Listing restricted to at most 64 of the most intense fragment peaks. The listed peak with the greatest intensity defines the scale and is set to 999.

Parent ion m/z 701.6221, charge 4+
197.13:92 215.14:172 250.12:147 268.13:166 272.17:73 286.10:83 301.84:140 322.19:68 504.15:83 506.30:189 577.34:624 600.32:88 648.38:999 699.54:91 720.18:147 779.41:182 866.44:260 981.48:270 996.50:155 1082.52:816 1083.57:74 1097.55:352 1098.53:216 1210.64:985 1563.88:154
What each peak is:
y2 +FR 322.19
y4 +AL 506.30
y5 +A 577.34
y6 +A 648.38
y7 +M 779.41
y9 +DS 981.48
y10 +T 1082.52
b2 +LT 215.14
b10 1097.55
b11 +I 1210.64
b2-H2O 197.13
Candidate sequences:
1. LTAFELVHEGIPSTLITDSMAAALFR 90%
Chemical formula: C127H203N31O38S
Monoisotopic mass: 2802.4626 Da
Precursor mass error: -1.2 ppm
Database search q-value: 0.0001
Observed mass: 2802.459 Da
Stretches of unproven order: L1-T2, A3-G10, P12-I16, D18-S19, A23-L24, F25-R26

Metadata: The sample under study is from Sordaria macrospora. Recorded for this sample: strain: R19027 (wild type); genotype: wild type; genome: PRJNA391581; material: mycelium; time: 7 days; medium: BMM liquid medium; method: trypsin digestion, pH 8. The proteins underwent trypsin digestion.